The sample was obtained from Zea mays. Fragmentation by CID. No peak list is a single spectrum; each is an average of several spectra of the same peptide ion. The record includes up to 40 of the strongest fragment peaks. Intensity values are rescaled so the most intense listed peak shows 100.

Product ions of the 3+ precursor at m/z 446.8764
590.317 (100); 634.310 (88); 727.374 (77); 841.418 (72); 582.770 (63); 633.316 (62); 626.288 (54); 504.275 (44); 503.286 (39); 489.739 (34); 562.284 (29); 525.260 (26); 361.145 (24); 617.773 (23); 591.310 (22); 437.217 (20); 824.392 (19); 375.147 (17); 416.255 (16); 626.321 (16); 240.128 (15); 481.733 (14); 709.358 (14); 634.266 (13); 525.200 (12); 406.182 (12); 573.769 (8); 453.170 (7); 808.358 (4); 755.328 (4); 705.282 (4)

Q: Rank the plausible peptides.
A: SSDAHNHSSLQR (high, 99%)

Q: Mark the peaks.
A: 590.317 y5 | 727.374 y6 | 841.418 y7 | 626.288 y11++ | 503.286 y4 | 489.739 y8++ | 525.260 y9++ | 617.773 y11-NH3++ | 591.310 y5 isotope | 824.392 y7-NH3 | 375.147 b7++ | 416.255 y3 | 709.358 y6-H2O | 573.769 y10-H2O++ | 453.170 b9-H2O++

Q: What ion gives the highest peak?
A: Ion y5 is the peak at m/z 590.317: the last 5 residues (SSLQR), charge 1+.